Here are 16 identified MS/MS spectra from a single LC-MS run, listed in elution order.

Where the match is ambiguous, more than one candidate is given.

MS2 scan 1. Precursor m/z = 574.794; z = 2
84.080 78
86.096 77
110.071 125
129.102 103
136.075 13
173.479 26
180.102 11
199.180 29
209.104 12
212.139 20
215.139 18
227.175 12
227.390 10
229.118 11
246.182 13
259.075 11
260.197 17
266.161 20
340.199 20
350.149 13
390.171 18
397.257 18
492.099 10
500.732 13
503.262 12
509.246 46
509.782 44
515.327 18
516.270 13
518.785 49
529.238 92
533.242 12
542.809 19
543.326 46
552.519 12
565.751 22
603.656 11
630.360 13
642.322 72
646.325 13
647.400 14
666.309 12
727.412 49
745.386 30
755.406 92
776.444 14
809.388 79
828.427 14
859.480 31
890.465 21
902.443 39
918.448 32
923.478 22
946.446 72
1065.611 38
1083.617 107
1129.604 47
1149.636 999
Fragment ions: 340.199 (y3 +HAL), 503.262 (y4 +Y), 745.386 (y6 +EL), 533.242 (b4), 646.325 (b5 +L), 809.388 (b6 +Y), 946.446 (b7 +H), 509.246 (b8 2+ +A), 828.427 (y7-CH4SO), 500.732 (b8-NH3 2+), 918.448 (a7), 84.080 (K-NH3 immonium), 86.096 (L/I immonium), 110.071 (H immonium), 136.075 (Y immonium)
First choice: KQM(ox)ELYHAL 99%
Molecular formula: C51H81N13O15S | Calculated monoisotopic mass: 1147.5696 Da | Matched intensity: 22% | Backbone bonds with an ion: 6 of 8 | Protein: Dolichyl pyrophosphate Man9GlcNAc2 alpha-1,3-glucosyltransferase (ALG6, Q9Y672) | Taxon: Homo sapiens | Residues whose order the peaks leave open: K1-M3
Likely interfering peptide: ILM(ox)EHIHKL, 2+, precursor 575.33. Ions: 227.175 (b2), 260.197 (y2), 397.257 (y3), 647.400 (y5), 776.444 (y6), 923.478 (y7)

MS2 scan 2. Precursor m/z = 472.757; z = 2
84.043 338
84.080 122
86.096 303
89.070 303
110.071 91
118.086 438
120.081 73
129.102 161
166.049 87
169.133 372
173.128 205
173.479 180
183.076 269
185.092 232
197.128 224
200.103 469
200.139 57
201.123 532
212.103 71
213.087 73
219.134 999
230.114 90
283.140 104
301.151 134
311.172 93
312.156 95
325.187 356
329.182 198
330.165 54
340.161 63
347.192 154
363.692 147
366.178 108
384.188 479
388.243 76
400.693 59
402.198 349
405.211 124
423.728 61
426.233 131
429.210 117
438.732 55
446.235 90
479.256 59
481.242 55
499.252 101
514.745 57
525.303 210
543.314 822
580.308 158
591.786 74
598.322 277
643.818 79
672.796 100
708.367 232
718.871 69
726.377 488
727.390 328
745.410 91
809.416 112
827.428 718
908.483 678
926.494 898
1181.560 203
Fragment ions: 118.086 (y1 +V), 219.134 (y2 +T), 347.192 (y3 +Q), 543.314 (y5 +PV), 745.410 (y7 +TT), 200.103 (b2 +AQ), 301.151 (b3 +T), 402.198 (b4 +T), 499.252 (b5 +P), 598.322 (b6 +V), 726.377 (b7 +Q), 827.428 (b8 +T), 201.123 (y2-H2O), 329.182 (y3-H2O), 330.165 (y3-NH3), 525.303 (y5-H2O), 183.076 (b2-NH3), 283.140 (b3-H2O), 384.188 (b4-H2O), 481.242 (b5-H2O), 580.308 (b6-H2O), 708.367 (b7-H2O), 809.416 (b8-H2O), 169.133 (int(PV-CO)), 197.128 (int(PV)), 212.103 (int(QT-H2O)), 230.114 (int(QT)), 325.187 (int(PVQ)), 426.233 (int(TPVQ))
First choice: AQTTPVQTV 99%
Molecular formula: C40H69N11O15 | Calculated monoisotopic mass: 943.4975 Da | Matched intensity: 60% | Backbone bonds with an ion: 7 of 8 | Protein: Forkhead box protein K2 (FOXK2, Q01167) | Taxon: Homo sapiens | Residues whose order the peaks leave open: A1-Q2

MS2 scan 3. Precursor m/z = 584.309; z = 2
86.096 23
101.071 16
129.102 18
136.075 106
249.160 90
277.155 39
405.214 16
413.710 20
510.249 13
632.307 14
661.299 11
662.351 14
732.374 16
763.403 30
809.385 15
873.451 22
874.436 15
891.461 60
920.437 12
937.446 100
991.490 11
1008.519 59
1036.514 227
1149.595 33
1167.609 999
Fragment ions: 763.403 (y6), 891.461 (y7 +Q), 277.155 (b2 +YL), 405.214 (b3 +Q), 662.351 (b5 +KE), 809.385 (b6 +M(ox)), 937.446 (b7 +Q), 1036.514 (b8 +V), 873.451 (y7-H2O), 874.436 (y7-NH3), 510.249 (b8-NH3 2+), 249.160 (a2), 1008.519 (a8), 1167.609 (p), 86.096 (L/I immonium), 101.071 (Q immonium), 136.075 (Y immonium)
First choice: YLQKEM(ox)QVI 99%
Molecular formula: C52H86N12O16S | Calculated monoisotopic mass: 1166.6005 Da | Matched intensity: 93% | Backbone bonds with an ion: 6 of 8 | Protein: Schlafen family member 11 (SLFN11, Q7Z7L1) | Taxon: Homo sapiens | Residues whose order the peaks leave open: Y1-L2, K4-E5

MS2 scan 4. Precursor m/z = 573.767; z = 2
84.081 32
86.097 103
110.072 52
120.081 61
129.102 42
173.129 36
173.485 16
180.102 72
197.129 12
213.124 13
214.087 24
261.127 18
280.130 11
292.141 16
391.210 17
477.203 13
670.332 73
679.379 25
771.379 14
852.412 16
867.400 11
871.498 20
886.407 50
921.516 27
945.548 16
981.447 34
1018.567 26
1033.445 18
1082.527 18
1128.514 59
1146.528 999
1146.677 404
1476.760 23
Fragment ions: 280.130 (y2 +NF), 670.332 (y6), 771.379 (y7 +T), 886.407 (y8 +D), 1033.445 (y9 +M(ox)), 261.127 (b2 +IM(ox)), 477.203 (b4 +DT), 867.400 (b8), 981.447 (b9 +N), 197.129 (b2-CH4SO), 1146.528 (p), 86.097 (L/I immonium), 110.072 (H immonium), 120.081 (F immonium)
First choice: IM(ox)DTPGHVNF 99%
Molecular formula: C50H75N13O16S | Calculated monoisotopic mass: 1145.5175 Da | Matched intensity: 62% | Backbone bonds with an ion: 6 of 9 | Protein: 116 kDa U5 small nuclear ribonucleoprotein component (EFTUD2, Q15029) | Taxon: Homo sapiens | Residues whose order the peaks leave open: P5-V8

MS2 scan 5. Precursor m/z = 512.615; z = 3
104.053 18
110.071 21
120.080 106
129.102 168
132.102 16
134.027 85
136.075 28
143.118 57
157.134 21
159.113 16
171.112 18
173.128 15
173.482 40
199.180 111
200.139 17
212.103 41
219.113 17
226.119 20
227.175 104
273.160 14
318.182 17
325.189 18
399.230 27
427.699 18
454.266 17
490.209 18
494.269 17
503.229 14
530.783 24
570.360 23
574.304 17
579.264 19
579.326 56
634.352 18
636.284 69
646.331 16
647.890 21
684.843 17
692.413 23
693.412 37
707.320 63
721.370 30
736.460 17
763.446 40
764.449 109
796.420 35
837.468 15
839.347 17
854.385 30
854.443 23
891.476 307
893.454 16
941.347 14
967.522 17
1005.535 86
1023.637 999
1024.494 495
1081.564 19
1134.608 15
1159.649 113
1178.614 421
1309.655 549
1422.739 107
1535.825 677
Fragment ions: 634.352 (y6), 854.443 (y8 +GY), 967.522 (y9 +I), 1081.564 (y10 +N), 1178.614 (y11 +P), 1309.655 (y12 +M), 1422.739 (y13 +L), 227.175 (b2 +IL), 646.331 (y12-H2O 2+), 199.180 (a2), 1535.825 (p), 325.189 (int(PNI)), 104.053 (M immonium), 136.075 (Y immonium)
First choice: ILMPNIGYGSNKKT 99%
Molecular formula: C68H114N18O20S | Calculated monoisotopic mass: 1534.8177 Da | Matched intensity: 38% | Backbone bonds with an ion: 7 of 13 | Protein: Large ribosomal subunit protein eL32 (RPL32, P62910) | Taxon: Homo sapiens | Residues whose order the peaks leave open: G7-Y8, G9-T14

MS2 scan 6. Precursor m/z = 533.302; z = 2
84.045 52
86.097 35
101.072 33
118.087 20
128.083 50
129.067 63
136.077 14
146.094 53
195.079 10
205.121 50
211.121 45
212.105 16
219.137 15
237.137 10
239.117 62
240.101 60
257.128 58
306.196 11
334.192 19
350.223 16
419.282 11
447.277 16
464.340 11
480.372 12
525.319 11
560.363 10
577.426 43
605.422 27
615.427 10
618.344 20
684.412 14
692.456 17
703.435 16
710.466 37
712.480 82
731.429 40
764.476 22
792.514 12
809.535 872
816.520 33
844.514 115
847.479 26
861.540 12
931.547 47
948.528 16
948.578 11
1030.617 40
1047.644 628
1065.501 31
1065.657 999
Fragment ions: 118.087 (y1 +V), 219.137 (y2 +T), 684.412 (b6), 847.479 (b7 +Y), 948.528 (b8 +T), 84.045 (Q-NH3 immonium), 86.097 (L/I immonium), 101.072 (Q immonium), 136.077 (Y immonium)
First choice: NSLKQLYTV 85%
Molecular formula: C48H80N12O15 | Calculated monoisotopic mass: 1064.5866 Da | Matched intensity: 6% | Backbone bonds with an ion: 3 of 8 | Protein: RNA cytidine acetyltransferase (NAT10, Q9H0A0) | Taxon: Homo sapiens | Residues whose order the peaks leave open: N1-L6

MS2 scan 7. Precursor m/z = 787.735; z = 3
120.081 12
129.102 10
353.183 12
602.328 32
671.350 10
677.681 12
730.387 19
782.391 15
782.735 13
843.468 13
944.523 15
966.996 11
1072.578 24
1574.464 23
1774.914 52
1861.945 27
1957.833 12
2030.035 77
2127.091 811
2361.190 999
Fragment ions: 602.328 (y5), 730.387 (y6 +Q), 843.468 (y7 +I), 944.523 (y8 +T), 1072.578 (y9 +Q), 1774.914 (y16), 1861.945 (y17 +S), 966.996 (y18 2+ +A), 2030.035 (y19 +P), 2127.091 (y20 +P), 2361.190 (p), 353.183 (int(SPPA)), 120.081 (F immonium)
First choice: FSPPASPFGQSSVQTIQPKRDS 90%
Molecular formula: C104H161N29O34 | Calculated monoisotopic mass: 2360.1761 Da | Matched intensity: 96% | Backbone bonds with an ion: 10 of 21 | Protein: Neurensin-2 (NRSN2, Q9GZP1) | Taxon: Homo sapiens | Residues whose order the peaks leave open: F1-S2, P7-V13, P18-S22

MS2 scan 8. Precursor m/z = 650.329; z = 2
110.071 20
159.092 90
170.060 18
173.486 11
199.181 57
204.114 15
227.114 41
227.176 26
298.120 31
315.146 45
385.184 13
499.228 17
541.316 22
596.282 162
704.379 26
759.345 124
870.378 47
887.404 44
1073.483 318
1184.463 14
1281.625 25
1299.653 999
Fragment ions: 227.114 (y2 +HA), 385.184 (y4 +GT), 499.228 (y5 +N), 596.282 (y6 +P), 759.345 (y7 +Y), 887.404 (y8 +Q), 1073.483 (y9 +W), 227.176 (b2 +II), 541.316 (b4 +WQ), 704.379 (b5 +Y), 870.378 (y8-NH3), 199.181 (a2), 1299.653 (p), 315.146 (int(WQ)), 110.071 (H immonium), 159.092 (W immonium)
First choice: IIWQYPNGTHA 99%
Molecular formula: C61H86N16O16 | Calculated monoisotopic mass: 1298.6408 Da | Matched intensity: 95% | Backbone bonds with an ion: 7 of 10 | Protein: Probable JmjC domain-containing histone demethylation protein 2C (JMJD1C, Q15652) | Taxon: Homo sapiens | Residues whose order the peaks leave open: G8-T9, H10-A11

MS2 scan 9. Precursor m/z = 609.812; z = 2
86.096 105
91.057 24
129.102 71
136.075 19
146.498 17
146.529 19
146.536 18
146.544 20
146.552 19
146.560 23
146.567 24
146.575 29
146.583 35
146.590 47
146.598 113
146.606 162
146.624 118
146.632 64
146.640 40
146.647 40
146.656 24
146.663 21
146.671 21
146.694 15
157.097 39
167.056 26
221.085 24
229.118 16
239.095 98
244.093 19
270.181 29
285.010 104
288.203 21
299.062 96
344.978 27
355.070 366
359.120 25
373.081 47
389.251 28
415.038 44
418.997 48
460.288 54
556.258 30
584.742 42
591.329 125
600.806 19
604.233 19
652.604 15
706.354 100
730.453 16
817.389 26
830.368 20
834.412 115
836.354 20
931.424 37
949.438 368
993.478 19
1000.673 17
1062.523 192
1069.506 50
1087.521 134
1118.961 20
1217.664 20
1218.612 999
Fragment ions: 288.203 (y2 +RL), 389.251 (y3 +T), 460.288 (y4 +A), 591.329 (y5 +M), 706.354 (y6 +D), 834.412 (y7 +Q), 949.438 (y8 +D), 1062.523 (y9 +I), 157.097 (b2 +GV), 270.181 (b3 +I), 830.368 (b8), 931.424 (b9 +T), 1087.521 (b10 +R), 817.389 (y7-NH3), 1069.506 (b10-H2O), 129.102 (a2), 600.806 (p-H2O 2+), 1218.612 (p), 359.120 (int(DQD)), 86.096 (L/I immonium)
First choice: GVIDQDMATRL 99%
Molecular formula: C50H87N15O18S | Calculated monoisotopic mass: 1217.6074 Da | Matched intensity: 56% | Backbone bonds with an ion: 9 of 10 | Protein: Desmoplakin (DSP, P15924) | Taxon: Homo sapiens | Residues whose order the peaks leave open: G1-V2

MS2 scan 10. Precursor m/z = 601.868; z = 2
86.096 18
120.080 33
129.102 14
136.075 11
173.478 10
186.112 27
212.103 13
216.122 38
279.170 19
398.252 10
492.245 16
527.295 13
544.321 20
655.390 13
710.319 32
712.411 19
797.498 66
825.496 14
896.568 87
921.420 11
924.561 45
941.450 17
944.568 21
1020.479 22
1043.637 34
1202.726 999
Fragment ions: 279.170 (y2 +FL), 398.252 (b3 +RQL), 527.295 (b4 +E), 655.390 (b5 +K), 712.411 (b6 +G), 825.496 (b7 +L), 924.561 (b8 +V), 797.498 (a7), 896.568 (a8), 1202.726 (p), 86.096 (L/I immonium), 120.080 (F immonium)
First choice: RQLEKGLVFL 90%
Molecular formula: C56H95N15O14 | Calculated monoisotopic mass: 1201.7183 Da | Matched intensity: 82% | Backbone bonds with an ion: 6 of 9 | Protein: Mitochondrial ribosome and complex I assembly factor AltMIEF1 (MIEF1, L0R8F8) | Taxon: Homo sapiens | Residues whose order the peaks leave open: R1-L3, F9-L10

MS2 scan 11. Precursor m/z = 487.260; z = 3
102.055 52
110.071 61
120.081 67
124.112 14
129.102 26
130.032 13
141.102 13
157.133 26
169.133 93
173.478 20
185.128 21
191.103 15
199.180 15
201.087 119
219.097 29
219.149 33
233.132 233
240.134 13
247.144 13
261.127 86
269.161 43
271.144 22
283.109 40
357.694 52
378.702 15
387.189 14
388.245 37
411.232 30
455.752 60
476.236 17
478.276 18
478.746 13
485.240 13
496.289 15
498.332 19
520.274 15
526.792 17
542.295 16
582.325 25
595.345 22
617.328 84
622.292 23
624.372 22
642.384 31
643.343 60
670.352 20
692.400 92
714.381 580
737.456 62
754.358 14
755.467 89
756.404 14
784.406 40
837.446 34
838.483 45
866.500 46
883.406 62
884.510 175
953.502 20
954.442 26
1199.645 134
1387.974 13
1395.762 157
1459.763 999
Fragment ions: 269.161 (y2 +HL), 582.325 (y5 +DVV), 838.483 (y7 +QK), 953.502 (y8 +D), 526.792 (y9 2+ +V), 1199.645 (y10 +F), 261.127 (b2 +M(ox)L), 622.292 (b5 +FVD), 411.232 (y7-NH3 2+), 233.132 (a2), 1459.763 (p), 110.071 (H immonium), 120.081 (F immonium)
First choice: M(ox)LFVDQKDVVHL 99%
Molecular formula: C66H106N16O19S | Calculated monoisotopic mass: 1458.7541 Da | Matched intensity: 41% | Backbone bonds with an ion: 6 of 11 | Protein: Zinc finger and BTB domain-containing protein 17 (ZBTB17, Q13105) | Taxon: Homo sapiens | Residues whose order the peaks leave open: M1-L2, Q6-K7, D8-V10, H11-L12

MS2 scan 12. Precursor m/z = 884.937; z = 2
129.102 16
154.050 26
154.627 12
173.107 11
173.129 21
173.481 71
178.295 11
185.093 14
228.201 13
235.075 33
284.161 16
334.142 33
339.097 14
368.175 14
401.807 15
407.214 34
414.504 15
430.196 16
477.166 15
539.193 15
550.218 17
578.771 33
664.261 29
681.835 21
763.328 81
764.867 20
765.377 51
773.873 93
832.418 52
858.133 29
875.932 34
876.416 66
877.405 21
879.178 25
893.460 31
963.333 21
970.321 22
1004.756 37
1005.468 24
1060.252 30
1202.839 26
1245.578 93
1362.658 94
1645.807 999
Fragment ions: 407.214 (y4), 893.460 (y9), 235.075 (b2 +SM(ox)), 334.142 (b3 +V), 550.218 (b5 +SE), 664.261 (b6 +N), 763.328 (b7 +V), 876.416 (b8 +I), 1362.658 (b13), 1245.578 (b12-H2O), 1645.807 (b16-H2O), 875.932 (p-H2O 2+), 430.196 (int(VSEN))
First choice: SM(ox)VSENVIQSTAVTTVS 90%
Molecular formula: C72H125N19O30S | Calculated monoisotopic mass: 1767.8560 Da | Matched intensity: 66% | Backbone bonds with an ion: 7 of 16 | Protein: Aminoacyl tRNA synthase complex-interacting multifunctional protein 1 (AIMP1, Q12904) | Taxon: Homo sapiens | Residues whose order the peaks leave open: S1-M2, S4-E5, Q9-V13, T14-S17

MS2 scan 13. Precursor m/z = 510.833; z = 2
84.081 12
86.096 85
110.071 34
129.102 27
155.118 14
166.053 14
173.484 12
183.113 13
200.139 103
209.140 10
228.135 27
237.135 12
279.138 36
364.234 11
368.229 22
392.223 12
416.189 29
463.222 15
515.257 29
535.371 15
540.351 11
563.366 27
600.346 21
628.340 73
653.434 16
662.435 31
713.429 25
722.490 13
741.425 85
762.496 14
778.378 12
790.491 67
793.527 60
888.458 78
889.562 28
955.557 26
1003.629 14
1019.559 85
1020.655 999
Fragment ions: 368.229 (y3 +HVI), 722.490 (y6 +KLI), 793.527 (y7 +A), 228.135 (b2 +NI), 540.351 (b5 +AKL), 653.434 (b6 +I), 790.491 (b7 +H), 889.562 (b8 +V), 200.139 (a2), 762.496 (a7), 1020.655 (p), 364.234 (int(LIH)), 84.081 (K-NH3 immonium), 86.096 (L/I immonium), 110.071 (H immonium)
First choice: NIAKLIHVI 99%
Molecular formula: C48H85N13O11 | Calculated monoisotopic mass: 1019.6492 Da | Matched intensity: 68% | Backbone bonds with an ion: 6 of 8 | Protein: Condensin-2 complex subunit G2 (NCAPG2, Q86XI2) | Taxon: Homo sapiens | Residues whose order the peaks leave open: N1-I2, K4-L5

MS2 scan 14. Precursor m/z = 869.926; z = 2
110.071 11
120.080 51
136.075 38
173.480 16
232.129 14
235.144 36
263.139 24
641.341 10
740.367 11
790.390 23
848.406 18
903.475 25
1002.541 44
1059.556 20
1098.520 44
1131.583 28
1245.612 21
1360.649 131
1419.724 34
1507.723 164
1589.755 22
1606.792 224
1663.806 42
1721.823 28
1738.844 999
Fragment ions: 232.129 (y3 +VGG), 263.139 (b2 +YV), 790.390 (b6), 903.475 (b7 +L), 1002.541 (b8 +V), 1131.583 (b9 +E), 1360.649 (b11 +ND), 1507.723 (b12 +F), 1606.792 (b13 +V), 1663.806 (b14 +G), 1589.755 (b13-NH3), 235.144 (a2), 1738.844 (p), 110.071 (H immonium), 120.080 (F immonium), 136.075 (Y immonium)
First choice: YVYNLHLVENDFVGG 99%
Molecular formula: C81H115N19O24 | Calculated monoisotopic mass: 1737.8362 Da | Matched intensity: 90% | Backbone bonds with an ion: 9 of 14 | Protein: Plakophilin-2 (PKP2, Q99959) | Taxon: Homo sapiens | Residues whose order the peaks leave open: Y1-V2, Y3-H6, N10-D11

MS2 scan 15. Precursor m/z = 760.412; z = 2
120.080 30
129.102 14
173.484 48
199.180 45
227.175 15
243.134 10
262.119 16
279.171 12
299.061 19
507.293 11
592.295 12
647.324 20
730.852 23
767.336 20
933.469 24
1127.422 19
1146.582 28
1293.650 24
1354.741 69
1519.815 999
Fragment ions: 279.171 (y2 +LF), 933.469 (y8), 1146.582 (y11 +GGV), 1293.650 (y12 +F), 647.324 (y12 2+), 227.175 (b2 +LL), 1354.741 (b13), 199.180 (a2), 1519.815 (p), 120.080 (F immonium)
First choice: LLFGGVDEKGPQLF 90%
Molecular formula: C72H110N16O20 | Calculated monoisotopic mass: 1518.8082 Da | Matched intensity: 87% | Backbone bonds with an ion: 5 of 13 | Protein: Proteasome subunit alpha type-5 (PSMA5, P28066) | Taxon: Homo sapiens | Residues whose order the peaks leave open: G4-V6, D7-Q12

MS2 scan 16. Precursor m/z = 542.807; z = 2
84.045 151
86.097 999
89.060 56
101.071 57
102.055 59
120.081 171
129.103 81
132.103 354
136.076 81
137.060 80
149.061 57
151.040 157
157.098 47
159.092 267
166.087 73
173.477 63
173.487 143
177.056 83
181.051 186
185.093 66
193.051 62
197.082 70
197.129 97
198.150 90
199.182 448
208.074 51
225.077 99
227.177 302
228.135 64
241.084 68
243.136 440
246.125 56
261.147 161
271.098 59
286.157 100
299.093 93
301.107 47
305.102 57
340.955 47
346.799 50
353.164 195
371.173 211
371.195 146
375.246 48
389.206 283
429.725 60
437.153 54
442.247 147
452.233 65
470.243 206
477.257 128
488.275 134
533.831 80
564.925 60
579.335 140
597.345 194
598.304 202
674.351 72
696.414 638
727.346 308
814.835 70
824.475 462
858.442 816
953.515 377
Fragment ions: 132.103 (y1 +L), 261.147 (y2 +E), 389.206 (y3 +Q), 488.275 (y4 +V), 674.351 (y5 +W), 858.442 (y7 +PS), 227.177 (b2 +LL), 597.345 (b5 +PSW), 696.414 (b6 +V), 824.475 (b7 +Q), 953.515 (b8 +E), 243.136 (y2-H2O), 371.195 (y3-H2O), 579.335 (b5-H2O), 199.182 (a2), 157.098 (int(PS-CO)), 185.093 (int(PS)), 228.135 (int(VQ)), 286.157 (int(WV)), 353.164 (int(PSW-H2O)), 371.173 (int(PSW)), 470.243 (int(PSWV)), 598.304 (int(PSWVQ)), 727.346 (int(PSWVQE)), 84.045 (E-H2O immonium), 86.097 (L/I immonium), 101.071 (Q immonium), 102.055 (E immonium), 159.092 (W immonium)
First choice: LLPSWVQEL 99%
Molecular formula: C52H81N11O14 | Calculated monoisotopic mass: 1083.5964 Da | Matched intensity: 73% | Backbone bonds with an ion: 6 of 8 | Protein: Neuropeptide W (NPW, Q8N729) | Taxon: Homo sapiens | Residues whose order the peaks leave open: P3-S4

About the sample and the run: Organism(s): Homo sapiens. The sample: run type: fraction series; strain: SK-N-MC expressing HLA-A*02:01; material: cells; health: Ewing sarcoma; treatment: untreated; extract: HLA class I peptides (bb7.2 immunoprecipitation); fraction: 10. Protease digestion: not performed. Acquired on Orbitrap Fusion.